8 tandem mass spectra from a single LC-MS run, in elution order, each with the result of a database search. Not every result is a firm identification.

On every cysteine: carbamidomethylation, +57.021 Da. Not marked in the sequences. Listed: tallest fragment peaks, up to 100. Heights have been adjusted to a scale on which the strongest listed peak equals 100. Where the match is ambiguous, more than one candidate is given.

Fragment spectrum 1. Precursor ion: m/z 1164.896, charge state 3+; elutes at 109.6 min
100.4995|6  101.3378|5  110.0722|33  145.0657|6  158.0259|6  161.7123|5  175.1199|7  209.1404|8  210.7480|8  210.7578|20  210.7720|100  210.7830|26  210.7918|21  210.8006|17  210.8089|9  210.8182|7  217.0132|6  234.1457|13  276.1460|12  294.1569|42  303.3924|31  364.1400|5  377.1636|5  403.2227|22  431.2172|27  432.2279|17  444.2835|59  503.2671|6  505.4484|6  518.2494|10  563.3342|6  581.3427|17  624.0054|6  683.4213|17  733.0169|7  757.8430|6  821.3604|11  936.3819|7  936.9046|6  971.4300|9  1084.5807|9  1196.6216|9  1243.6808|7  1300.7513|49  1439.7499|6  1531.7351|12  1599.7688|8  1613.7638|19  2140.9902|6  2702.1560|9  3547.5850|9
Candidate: VGHHSTSDDSTAYRPAEEIEIWNSVEHPISK at M+1
Confidence: 90%
PTMs: none
Molecular formula: C151H227N43O53
Theoretical neutral mass: 3490.6389 Da
Explained intensity: 36%
Protein's organism: Drosophila melanogaster
Precursor neutral mass: 3491.666 Da (M+1 peak)
Peak assignments: 234.1457 is y(2); 444.2835 is y(4); 581.3427 is y(5); 1196.6216 is y(10); 1599.7688 is y(28) 2+; 294.1569 is b(3); 431.2172 is b(4); 518.2494 is b(5); 821.3604 is b(8); 936.3819 is b(9); 757.8430 is b(14) 2+; 563.3342 is y(5)-H2O; 276.1460 is b(3)-H2O; 403.2227 is a(4); 110.0722 is immonium H

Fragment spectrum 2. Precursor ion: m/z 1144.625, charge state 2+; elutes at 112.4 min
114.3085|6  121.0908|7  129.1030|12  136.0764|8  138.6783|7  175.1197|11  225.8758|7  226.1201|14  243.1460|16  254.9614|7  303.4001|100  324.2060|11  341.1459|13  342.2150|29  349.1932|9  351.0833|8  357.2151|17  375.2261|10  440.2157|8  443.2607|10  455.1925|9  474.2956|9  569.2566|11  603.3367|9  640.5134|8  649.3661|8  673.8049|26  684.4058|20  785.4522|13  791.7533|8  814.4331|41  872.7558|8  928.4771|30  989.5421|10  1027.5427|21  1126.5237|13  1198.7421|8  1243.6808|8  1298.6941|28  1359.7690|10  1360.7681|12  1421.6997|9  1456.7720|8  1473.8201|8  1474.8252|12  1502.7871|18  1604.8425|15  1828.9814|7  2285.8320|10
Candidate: NKVTQLTGFGTIVNPNEVEVK at M+1
Confidence: 99%
PTMs: none
Molecular formula: C101H167N27O33
Theoretical neutral mass: 2286.2220 Da
Explained intensity: 59%
Protein's organism: Drosophila melanogaster
Precursor neutral mass: 2287.235 Da (M+1 peak)
Peak assignments: 375.2261 is y(3); 474.2956 is y(4); 603.3367 is y(5); 814.4331 is y(7); 928.4771 is y(8); 1027.5427 is y(9); 1298.6941 is y(12); 1502.7871 is y(14); 243.1460 is b(2); 342.2150 is b(3); 443.2607 is b(4); 684.4058 is b(6); 785.4522 is b(7); 989.5421 is b(9); 1359.7690 is b(13); 1473.8201 is b(14); 129.1030 is y(1)-H2O; 357.2151 is y(3)-H2O; 226.1201 is b(2)-NH3; 324.2060 is b(3)-H2O; 1243.6808 is b(12)-NH3; 1456.7720 is b(14)-NH3; 341.1459 is int. PNE; 440.2157 is int. PNEV; 455.1925 is int. NPNE; 569.2566 is int. PNEVE; 1360.7681 is b(13) iso1; 1474.8252 is b(14) iso1

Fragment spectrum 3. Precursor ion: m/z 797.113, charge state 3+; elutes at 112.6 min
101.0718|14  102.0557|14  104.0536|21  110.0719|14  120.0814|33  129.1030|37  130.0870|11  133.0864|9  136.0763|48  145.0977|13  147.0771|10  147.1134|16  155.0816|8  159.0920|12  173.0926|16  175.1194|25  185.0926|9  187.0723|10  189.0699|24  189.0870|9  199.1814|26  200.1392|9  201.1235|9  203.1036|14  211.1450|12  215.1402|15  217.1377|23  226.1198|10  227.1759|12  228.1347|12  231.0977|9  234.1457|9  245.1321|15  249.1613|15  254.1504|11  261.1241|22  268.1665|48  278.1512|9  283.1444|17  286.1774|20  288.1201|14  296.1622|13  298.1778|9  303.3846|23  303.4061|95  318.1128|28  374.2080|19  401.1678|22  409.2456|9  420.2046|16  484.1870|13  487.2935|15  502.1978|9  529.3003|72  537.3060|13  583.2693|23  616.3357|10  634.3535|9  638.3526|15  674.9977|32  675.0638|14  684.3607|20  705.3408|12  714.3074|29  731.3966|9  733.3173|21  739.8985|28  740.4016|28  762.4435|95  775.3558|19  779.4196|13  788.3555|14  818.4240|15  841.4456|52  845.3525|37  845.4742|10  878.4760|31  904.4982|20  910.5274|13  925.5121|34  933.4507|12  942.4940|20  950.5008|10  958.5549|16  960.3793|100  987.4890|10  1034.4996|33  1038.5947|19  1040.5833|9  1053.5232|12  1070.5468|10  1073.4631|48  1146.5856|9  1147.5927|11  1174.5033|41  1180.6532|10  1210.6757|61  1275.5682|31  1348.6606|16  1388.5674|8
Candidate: ILPSTDIGLPPTIQTPSQPPTSK at M+1
Confidence: 90%
PTMs: none
Molecular formula: C107H178N26O35
Theoretical neutral mass: 2387.2948 Da
Explained intensity: 17%
Protein's organism: Drosophila melanogaster
Precursor neutral mass: 2388.317 Da (M+1 peak)
Peak assignments: 147.1134 is y(1); 234.1457 is y(2); 529.3003 is y(5); 841.4456 is y(8); 942.4940 is y(9); 1070.5468 is y(10); 739.8985 is y(14) 2+; 227.1759 is b(2); 910.5274 is b(9); 129.1030 is y(1)-H2O; 130.0870 is y(1)-NH3; 1053.5232 is y(10)-NH3; 199.1814 is a(2); 101.0718 is immonium Q; 740.4016 is y(14) 2+ iso1

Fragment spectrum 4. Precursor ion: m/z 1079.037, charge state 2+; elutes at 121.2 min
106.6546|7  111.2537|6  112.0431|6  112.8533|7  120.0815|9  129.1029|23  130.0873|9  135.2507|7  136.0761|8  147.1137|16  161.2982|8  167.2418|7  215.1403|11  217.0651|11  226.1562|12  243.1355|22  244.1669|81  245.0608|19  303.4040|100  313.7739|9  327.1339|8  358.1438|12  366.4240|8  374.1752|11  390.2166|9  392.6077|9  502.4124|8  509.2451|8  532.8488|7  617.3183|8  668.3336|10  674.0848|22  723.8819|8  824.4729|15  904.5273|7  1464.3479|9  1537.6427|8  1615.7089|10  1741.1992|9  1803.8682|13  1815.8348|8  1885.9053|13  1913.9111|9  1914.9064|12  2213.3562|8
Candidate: LEMYINDLAINSTDGAAVPK, carrying a sodium ion in place of a proton (+21.982 Da) at an undetermined site
Confidence: 40%
Precursor neutral mass: 2156.059 Da
Peak assignments: 147.1137 is y(1); 244.1669 is y(2); 1914.9064 is y(18); 243.1355 is b(2); 374.1752 is b(3); 1615.7089 is b(14); 1913.9111 is b(18); 129.1029 is y(1)-H2O; 130.0873 is y(1)-NH3; 226.1562 is y(2)-H2O; 215.1403 is a(2); 1885.9053 is a(18); 136.0761 is immonium Y

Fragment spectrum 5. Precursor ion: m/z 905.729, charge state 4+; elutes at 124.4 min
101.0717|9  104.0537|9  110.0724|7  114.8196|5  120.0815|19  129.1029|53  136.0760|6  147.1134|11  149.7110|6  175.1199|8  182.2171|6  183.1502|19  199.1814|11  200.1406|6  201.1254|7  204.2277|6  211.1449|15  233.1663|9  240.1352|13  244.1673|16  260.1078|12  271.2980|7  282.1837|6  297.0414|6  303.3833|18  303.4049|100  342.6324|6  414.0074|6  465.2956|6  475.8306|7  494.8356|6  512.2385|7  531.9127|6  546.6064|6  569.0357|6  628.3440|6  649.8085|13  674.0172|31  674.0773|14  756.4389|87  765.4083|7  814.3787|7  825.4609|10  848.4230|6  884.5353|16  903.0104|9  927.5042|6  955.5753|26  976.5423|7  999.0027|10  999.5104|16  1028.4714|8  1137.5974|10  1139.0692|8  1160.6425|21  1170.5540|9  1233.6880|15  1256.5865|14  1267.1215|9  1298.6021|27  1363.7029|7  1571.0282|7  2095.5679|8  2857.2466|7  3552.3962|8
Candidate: LPAATSTHEDFQPGTLFHNVLGDTIAKPEQVRK at M+2
Confidence: 90%
PTMs: none
Molecular formula: C161H253N45O50
Theoretical neutral mass: 3616.8638 Da
Explained intensity: 46%
Protein's organism: Drosophila melanogaster
Precursor neutral mass: 3618.887 Da (M+2 peak)
Peak assignments: 147.1134 is y(1); 756.4389 is y(6); 884.5353 is y(7); 955.5753 is y(8); 903.0104 is y(16) 2+; 976.5423 is y(17) 2+; 1160.6425 is y(21) 2+; 211.1449 is b(2); 282.1837 is b(3); 512.2385 is b(10) 2+; 1170.5540 is b(11); 1298.6021 is b(12); 649.8085 is b(12) 2+; 1139.0692 is b(21) 2+; 129.1029 is y(1)-H2O; 825.4609 is y(15)-H2O 2+; 1267.1215 is b(24)-NH3 2+; 183.1502 is a(2); 240.1352 is int. PAA; 101.0717 is immonium Q; 110.0724 is immonium H; 120.0815 is immonium F

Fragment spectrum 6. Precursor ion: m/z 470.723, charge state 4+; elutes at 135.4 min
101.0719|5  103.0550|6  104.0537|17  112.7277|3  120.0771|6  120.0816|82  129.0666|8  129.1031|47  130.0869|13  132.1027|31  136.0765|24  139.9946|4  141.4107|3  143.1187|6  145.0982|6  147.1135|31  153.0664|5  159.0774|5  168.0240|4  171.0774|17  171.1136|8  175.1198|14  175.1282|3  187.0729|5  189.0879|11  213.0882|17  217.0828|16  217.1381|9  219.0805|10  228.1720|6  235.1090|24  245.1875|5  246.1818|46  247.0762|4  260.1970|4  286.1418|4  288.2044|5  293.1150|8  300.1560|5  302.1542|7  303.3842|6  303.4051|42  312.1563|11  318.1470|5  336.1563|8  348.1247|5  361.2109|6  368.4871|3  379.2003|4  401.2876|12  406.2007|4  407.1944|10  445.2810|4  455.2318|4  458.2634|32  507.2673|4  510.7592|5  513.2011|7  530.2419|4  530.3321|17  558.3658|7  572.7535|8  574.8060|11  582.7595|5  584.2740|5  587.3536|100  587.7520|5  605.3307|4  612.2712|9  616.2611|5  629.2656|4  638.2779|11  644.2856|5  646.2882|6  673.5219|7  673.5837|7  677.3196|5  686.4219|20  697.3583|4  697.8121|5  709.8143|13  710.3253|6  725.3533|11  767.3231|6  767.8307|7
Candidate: TDMLKFPEFQFPDVK, carrying a calcium ion in place of two protons (+37.947 Da) at an undetermined site
Confidence: 90%
Protein's organism: Drosophila melanogaster
Precursor neutral mass: 1878.863 Da
Peak assignments: 147.1135 is y(1); 246.1818 is y(2); 361.2109 is y(3); 458.2634 is y(4); 605.3307 is y(5); 572.7535 is y(9) 2+; 646.2882 is y(10) 2+; 217.0828 is b(2); 348.1247 is b(3); 638.2779 is b(10) 2+; 129.1031 is y(1)-H2O; 130.0869 is y(1)-NH3; 228.1720 is y(2)-H2O; 629.2656 is b(10)-H2O 2+; 189.0879 is a(2); 312.1563 is int. PDV; 101.0719 is immonium Q; 104.0537 is immonium M; 120.0816 is immonium F

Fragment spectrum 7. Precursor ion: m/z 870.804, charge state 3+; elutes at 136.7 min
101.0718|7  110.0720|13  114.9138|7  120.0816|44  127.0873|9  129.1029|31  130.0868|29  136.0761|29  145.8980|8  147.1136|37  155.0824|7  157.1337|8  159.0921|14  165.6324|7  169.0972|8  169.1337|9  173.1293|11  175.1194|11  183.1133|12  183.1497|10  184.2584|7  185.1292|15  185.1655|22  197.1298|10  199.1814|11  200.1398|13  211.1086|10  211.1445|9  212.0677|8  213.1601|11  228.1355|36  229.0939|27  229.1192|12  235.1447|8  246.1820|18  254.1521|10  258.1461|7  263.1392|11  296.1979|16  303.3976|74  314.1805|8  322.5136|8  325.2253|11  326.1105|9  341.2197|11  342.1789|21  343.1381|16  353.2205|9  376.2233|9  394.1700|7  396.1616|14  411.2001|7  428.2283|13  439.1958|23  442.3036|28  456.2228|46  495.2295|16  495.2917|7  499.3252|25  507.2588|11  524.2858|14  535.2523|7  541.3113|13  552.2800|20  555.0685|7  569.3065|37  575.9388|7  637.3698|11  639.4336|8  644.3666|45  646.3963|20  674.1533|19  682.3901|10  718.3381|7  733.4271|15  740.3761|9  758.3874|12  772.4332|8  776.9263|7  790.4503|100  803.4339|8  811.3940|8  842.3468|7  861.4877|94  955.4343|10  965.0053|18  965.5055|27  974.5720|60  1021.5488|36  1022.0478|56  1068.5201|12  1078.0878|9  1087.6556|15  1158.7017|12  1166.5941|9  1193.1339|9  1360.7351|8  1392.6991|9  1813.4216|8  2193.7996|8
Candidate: not identified
Precursor neutral mass: 2609.390 Da

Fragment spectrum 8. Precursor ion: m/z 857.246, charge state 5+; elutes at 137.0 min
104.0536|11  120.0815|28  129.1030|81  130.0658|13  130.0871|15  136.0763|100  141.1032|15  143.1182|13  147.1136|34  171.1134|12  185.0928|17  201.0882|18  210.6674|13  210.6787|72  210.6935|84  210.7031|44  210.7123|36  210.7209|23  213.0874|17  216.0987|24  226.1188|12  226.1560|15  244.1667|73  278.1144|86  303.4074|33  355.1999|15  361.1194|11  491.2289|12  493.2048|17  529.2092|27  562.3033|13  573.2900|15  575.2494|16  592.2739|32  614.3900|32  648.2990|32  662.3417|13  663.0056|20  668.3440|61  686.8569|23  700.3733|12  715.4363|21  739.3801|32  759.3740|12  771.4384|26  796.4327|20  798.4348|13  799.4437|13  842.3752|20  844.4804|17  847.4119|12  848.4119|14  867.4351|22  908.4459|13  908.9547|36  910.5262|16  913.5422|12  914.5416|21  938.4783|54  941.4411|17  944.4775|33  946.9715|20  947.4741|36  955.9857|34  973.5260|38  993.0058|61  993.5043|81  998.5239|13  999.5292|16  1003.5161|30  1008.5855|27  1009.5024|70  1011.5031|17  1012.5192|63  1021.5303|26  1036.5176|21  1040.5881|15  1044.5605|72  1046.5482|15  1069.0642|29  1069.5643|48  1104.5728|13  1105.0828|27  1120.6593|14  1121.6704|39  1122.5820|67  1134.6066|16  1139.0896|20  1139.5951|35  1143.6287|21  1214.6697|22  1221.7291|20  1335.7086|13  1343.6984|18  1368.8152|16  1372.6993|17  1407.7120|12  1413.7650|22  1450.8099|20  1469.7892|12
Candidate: ETYLCILLDREHNGPVLIASPAGGMDIEAVAEETPEKIK at M+3
Confidence: 90%
PTMs: only the fixed ones
Molecular formula: C187H304N48O62S2
Theoretical neutral mass: 4278.1552 Da
Explained intensity: 41%
Precursor neutral mass: 4281.194 Da (M+3 peak)
Peak assignments: 147.1136 is y(1); 614.3900 is y(5); 715.4363 is y(6); 844.4804 is y(7); 973.5260 is y(8); 1044.5605 is y(9); 1143.6287 is y(10); 1214.6697 is y(11); 1343.6984 is y(12); 908.9547 is y(17) 2+; 944.4775 is y(18) 2+; 993.0058 is y(19) 2+; 662.3417 is y(19) 3+; 1036.5176 is y(20) 2+; 955.9857 is b(16) 2+; 1012.5192 is b(17) 2+; 1069.0642 is b(18) 2+; 1104.5728 is b(19) 2+; 129.1030 is y(1)-H2O; 130.0871 is y(1)-NH3; 213.0874 is b(2)-H2O; 946.9715 is b(16)-H2O 2+; 947.4741 is b(16)-NH3 2+; 1003.5161 is b(17)-H2O 2+; 1139.0896 is b(20)-H2O 2+; 1139.5951 is b(20)-NH3 2+; 226.1188 is int. PAG; 355.1999 is int. PEK; 361.1194 is int. GGMD; 529.2092 is int. PAGGMD; 104.0536 is immonium M; 136.0763 is immonium Y; 993.5043 is y(19) 2+ iso1; 1069.5643 is b(18) 2+ iso1; 1105.0828 is b(19) 2+ iso1

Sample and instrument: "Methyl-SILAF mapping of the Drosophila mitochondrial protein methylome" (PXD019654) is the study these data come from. Organism(s): Drosophila melanogaster. The digesting enzyme was trypsin. The data were collected using HCD fragmentation.